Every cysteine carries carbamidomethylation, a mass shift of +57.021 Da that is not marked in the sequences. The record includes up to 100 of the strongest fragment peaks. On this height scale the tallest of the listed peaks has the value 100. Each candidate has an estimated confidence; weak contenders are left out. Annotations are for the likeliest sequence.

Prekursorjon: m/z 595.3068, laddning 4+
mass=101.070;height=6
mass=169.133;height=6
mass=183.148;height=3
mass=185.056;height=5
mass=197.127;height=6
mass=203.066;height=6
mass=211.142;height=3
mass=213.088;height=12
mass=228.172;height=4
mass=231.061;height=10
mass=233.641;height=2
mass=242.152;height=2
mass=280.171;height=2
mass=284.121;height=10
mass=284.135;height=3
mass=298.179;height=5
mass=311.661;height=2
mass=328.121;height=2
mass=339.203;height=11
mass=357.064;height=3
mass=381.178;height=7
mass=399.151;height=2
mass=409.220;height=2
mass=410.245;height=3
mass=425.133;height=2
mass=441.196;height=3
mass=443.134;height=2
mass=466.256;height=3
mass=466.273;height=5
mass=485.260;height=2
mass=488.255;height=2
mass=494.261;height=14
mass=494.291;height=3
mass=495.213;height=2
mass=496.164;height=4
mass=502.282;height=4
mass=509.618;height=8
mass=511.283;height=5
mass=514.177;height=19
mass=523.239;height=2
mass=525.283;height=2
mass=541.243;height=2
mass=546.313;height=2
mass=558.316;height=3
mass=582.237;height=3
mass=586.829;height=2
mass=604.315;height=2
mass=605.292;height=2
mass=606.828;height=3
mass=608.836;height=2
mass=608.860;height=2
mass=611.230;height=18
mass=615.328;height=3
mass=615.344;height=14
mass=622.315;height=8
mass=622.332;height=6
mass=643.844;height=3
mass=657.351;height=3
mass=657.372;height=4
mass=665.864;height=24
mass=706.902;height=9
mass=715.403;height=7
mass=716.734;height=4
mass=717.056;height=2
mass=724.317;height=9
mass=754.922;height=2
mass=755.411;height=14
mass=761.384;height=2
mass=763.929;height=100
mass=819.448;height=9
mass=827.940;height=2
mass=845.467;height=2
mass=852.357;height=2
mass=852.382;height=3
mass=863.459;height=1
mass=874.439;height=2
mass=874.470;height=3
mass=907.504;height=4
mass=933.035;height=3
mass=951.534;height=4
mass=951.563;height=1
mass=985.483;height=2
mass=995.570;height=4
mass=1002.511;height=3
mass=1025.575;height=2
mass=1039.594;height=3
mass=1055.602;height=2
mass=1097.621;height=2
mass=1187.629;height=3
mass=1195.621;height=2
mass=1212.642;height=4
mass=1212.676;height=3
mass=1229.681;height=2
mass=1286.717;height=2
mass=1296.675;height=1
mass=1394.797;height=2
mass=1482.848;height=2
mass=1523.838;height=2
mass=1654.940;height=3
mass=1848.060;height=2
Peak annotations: [(101.07, "Imm-Q"), (169.13, "internal PV-28"), (183.15, "internal PL-28"), (197.13, "internal PV"), (203.07, "a2"), (211.14, "internal PL"), (213.09, "internal DP"), (231.06, "b2"), (242.15, "internal LQ"), (298.18, "internal PVT"), (339.20, "internal PLQ"), (381.18, "internal PDAP"), (399.15, "internal DPDA"), (425.13, "b4-18"), (443.13, "b4"), (485.26, "y4-17"), (494.26, "internal PDAPL"), (496.16, "b5-18"), (502.28, "y4"), (509.62, "y13^3"), (514.18, "b5"), (606.83, "y10-17^2"), (611.23, "b6"), (615.34, "y10^2"), (657.35, "y11-17^2"), (665.86, "y11^2"), (715.40, "y12^2"), (716.73, "y19^3"), (724.32, "b7"), (754.92, "y13-18^2"), (755.41, "y13-17^2"), (761.38, "y6-17"), (763.93, "y13^2"), (819.45, "y14-17^2"), (827.94, "y14^2"), (852.38, "b8"), (874.44, "y7-17"), (933.04, "y16^2"), (1002.51, "y8-17"), (1212.64, "y10-17"), (1229.68, "y10")]
Proposed sequence: DDPDAPLQPVTPLQLFEGRRN - 0.99
Chemical formula: C104H164N30O34; Calculated monoisotopic mass: 2377.2026 Da; Cleavages seen: 10 of 20; Order taken from the database: P3-D4, P12-E17, G18-N21

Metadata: Organism: Homo sapiens. The sample: material: citrate plasma; extract: peptides (anion exchange enrichment, C18 SPE); clinical group: SARS-CoV-2 negative control. The peptides were not produced by a protease digestion step. The measurements were made on Q Exactive Plus.